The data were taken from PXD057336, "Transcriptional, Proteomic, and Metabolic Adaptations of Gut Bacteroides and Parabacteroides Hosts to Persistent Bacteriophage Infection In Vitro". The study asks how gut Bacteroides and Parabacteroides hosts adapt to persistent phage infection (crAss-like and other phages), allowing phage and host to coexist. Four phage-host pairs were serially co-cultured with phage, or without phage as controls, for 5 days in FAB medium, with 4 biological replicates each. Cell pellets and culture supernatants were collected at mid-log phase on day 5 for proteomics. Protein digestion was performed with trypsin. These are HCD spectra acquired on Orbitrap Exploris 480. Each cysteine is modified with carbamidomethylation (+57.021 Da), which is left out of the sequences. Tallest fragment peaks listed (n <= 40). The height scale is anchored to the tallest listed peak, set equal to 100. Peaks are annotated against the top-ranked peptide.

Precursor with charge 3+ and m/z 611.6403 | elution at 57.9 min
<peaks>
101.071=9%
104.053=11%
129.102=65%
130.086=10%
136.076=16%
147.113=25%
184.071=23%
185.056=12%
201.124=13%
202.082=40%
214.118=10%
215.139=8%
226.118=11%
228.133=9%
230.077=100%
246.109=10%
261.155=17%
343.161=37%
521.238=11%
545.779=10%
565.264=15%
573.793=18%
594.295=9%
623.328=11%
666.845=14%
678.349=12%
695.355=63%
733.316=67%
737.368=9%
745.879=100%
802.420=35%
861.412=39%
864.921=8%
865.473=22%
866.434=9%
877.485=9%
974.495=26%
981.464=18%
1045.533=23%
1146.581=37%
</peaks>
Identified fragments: 104.05 immonium M; 129.10 y1-H2O; 130.09 y1-NH3; 147.11 y1; 201.12 int VT; 202.08 a2; 215.14 int LT; 230.08 b2; 246.11 int TGS; 261.16 y2; 343.16 b3; 521.24 y4; 573.79 y10 2+; 623.33 y11 2+; 666.85 y12 2+; 695.36 y13 2+; 733.32 y6; 737.37 y14-NH3 2+; 745.88 y14 2+; 802.42 y15 2+; 861.41 y7; 974.50 y8; 1045.53 y9; 1146.58 y10
Putative peptide: NDLTGSVTAIKPDEMNK
Probability: 99%
PTMs: none
Formula: C76H129N21O29S
Cleavages seen: 13 of 16
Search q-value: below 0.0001
Order not fixed by the main ion series: N1-D2, P12-D13, E14-M15